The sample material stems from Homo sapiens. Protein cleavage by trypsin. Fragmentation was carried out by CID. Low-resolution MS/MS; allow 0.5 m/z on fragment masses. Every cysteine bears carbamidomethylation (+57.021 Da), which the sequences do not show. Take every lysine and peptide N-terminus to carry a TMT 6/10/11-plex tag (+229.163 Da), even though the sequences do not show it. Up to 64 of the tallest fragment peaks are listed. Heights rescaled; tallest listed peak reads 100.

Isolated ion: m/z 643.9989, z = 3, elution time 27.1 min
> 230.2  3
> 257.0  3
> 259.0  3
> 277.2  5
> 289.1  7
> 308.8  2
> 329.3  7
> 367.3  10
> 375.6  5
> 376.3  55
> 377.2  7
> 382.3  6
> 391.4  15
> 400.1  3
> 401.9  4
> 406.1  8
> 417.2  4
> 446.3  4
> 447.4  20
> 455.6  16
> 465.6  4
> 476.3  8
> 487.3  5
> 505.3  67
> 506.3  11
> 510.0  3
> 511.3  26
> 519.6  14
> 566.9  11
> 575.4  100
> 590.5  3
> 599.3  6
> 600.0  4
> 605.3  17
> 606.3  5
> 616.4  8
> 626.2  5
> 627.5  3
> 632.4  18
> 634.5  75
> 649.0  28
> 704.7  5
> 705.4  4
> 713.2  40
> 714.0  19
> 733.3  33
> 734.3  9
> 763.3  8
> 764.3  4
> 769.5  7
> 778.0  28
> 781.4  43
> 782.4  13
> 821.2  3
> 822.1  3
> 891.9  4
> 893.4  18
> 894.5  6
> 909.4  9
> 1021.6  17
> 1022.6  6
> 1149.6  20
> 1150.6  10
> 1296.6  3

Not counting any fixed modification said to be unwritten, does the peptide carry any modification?
No, there is none to report.

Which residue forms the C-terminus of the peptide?
Lysine, K.

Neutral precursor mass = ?
1928.975 Da, where the mass equals 3 times (m/z − 1.00728).

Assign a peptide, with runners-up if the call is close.
VFEQCQQFEEK (99%)

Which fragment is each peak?
b1 329.3 | b4^2+ 367.3 | y1 376.3 | y1 iso1 377.2 | y4^2+ 391.4 | y5-H2O^2+ 446.3 | b5^2+ 447.4 | y5^2+ 455.6 | b2 476.3 | y2-H2O 487.3 | y2 505.3 | y2 iso1 506.3 | b6^2+ 511.3 | y6^2+ 519.6 | b7^2+ 575.4 | y7^2+ 599.3 | b3 605.3 | b3 iso1 606.3 | y3-H2O 616.4 | y3 634.5 | b8^2+ 649.0 | b9^2+ 713.2 | b4 733.3 | b4 iso1 734.3 | y4-H2O 763.3 | y4-H2O iso1 764.3 | b10^2+ 778.0 | y4 781.4 | y4 iso1 782.4 | b5 893.4 | b5 iso1 894.5 | y5 909.4 | b6 1021.6 | b6 iso1 1022.6 | b7 1149.6 | b7 iso1 1150.6 | b8 1296.6

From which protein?
Protein kinase C and casein kinase substrate in neurons protein 1 (PACSIN1, Q9BY11), residues 230 to 240; it is shared, with other genes numbering 1.

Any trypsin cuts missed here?
Zero missed sites.